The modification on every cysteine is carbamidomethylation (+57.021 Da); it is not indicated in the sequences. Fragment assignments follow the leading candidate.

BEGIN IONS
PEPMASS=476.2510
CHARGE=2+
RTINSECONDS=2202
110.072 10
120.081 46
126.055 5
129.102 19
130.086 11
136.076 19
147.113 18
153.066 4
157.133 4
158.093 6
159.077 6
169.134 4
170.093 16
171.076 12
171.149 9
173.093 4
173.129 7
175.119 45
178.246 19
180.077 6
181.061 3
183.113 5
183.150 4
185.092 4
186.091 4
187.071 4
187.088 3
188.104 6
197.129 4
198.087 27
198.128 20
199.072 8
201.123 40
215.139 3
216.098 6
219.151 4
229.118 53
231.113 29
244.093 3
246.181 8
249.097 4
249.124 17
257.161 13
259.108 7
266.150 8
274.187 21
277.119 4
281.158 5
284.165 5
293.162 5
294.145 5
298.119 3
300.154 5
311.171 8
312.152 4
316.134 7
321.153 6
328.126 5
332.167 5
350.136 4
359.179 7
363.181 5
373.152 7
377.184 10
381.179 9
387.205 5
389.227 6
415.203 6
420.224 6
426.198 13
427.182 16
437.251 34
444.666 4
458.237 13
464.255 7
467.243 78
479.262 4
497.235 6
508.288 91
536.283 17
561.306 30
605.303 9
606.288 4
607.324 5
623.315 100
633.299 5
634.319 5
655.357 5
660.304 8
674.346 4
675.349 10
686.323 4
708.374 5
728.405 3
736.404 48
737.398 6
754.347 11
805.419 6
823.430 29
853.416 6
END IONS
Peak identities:
175.119 y1
274.187 y2
437.251 y3
508.288 y4
623.315 y5
736.404 y6
823.430 y7
216.098 b2
158.093 y1-NH3
257.161 y2-NH3
420.224 y3-NH3
605.303 y5-H2O
606.288 y5-NH3
805.419 y7-H2O
198.087 b2-H2O
199.072 b2-NH3
311.171 b3-H2O
312.152 b3-NH3
426.198 b4-H2O
427.182 b4-NH3
497.235 b5-H2O
660.304 b6-H2O
188.104 a2
467.243 precursor-H2O 2+
159.077 int. DA-CO
173.129 int. SL-CO
183.113 int. SL-H2O
187.071 int. DA
201.123 int. SL
229.118 int. LD
300.154 int. LDA
350.136 int. DAY
136.076 imm Y
Potential peptides:
1) QSLDAYVR | 99%
Theoretical neutral mass: 950.4821 Da; Precursor mass error: +5.6 ppm; Matched intensity: 57%; Backbone bonds with an ion: 7 of 7; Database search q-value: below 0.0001; Neutral mass: 950.487 Da

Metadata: Sample organism: Moorella thermoacetica ATCC 39073. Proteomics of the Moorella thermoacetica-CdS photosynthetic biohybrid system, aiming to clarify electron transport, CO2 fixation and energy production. Experimental condition: strain: ATCC 39073. The proteins had been digested by trypsin. The instrument in this experiment was Orbitrap Fusion Lumos; ions were fragmented by HCD.